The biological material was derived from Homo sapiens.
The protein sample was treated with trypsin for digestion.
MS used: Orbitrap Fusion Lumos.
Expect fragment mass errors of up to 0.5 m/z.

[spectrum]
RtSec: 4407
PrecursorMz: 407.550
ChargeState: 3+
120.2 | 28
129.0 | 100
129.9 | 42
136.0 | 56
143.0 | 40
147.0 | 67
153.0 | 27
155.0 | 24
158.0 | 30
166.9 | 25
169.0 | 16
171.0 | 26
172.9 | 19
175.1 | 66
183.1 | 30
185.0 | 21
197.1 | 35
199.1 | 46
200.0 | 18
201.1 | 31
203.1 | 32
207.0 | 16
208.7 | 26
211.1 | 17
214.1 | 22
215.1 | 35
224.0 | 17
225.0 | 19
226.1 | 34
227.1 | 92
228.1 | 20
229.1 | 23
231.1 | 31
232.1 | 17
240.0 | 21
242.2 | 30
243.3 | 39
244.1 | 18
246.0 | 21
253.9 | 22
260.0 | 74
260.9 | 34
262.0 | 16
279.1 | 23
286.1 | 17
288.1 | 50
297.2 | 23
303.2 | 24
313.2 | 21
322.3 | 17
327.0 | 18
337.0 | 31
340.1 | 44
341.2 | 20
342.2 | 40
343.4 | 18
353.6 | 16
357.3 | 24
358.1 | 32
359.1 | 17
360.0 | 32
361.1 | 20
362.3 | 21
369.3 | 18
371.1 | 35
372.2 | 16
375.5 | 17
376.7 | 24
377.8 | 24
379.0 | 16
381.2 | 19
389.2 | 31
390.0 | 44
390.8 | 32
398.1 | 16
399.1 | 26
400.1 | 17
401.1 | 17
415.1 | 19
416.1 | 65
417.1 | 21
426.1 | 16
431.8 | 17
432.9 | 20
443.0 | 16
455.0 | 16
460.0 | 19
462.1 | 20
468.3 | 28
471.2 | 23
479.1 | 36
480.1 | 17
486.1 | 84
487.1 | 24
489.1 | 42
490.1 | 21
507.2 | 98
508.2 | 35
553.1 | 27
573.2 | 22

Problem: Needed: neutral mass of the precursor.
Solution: Taking the proton mass 1.00728 off the m/z and then multiplying by 3 gives 1219.628 Da.

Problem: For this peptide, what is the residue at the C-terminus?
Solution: That is lysine (K).

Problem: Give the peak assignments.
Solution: 147.0 = y1 +K; 260.0 = y2 +L; 389.2 = y3 +E; 486.1 = y4 +P; 358.1 = y6^2 +PM; 360.0 = b4; 507.2 = b5 +F; 487.1 = y4 iso1; 508.2 = b5 iso1

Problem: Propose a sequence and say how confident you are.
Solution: KSGSFPMPELK
P(correct): 95%
Other contenders: -

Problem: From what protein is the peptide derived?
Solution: Integrin alpha-1 (ITGA1, P56199), residues 991 to 1001.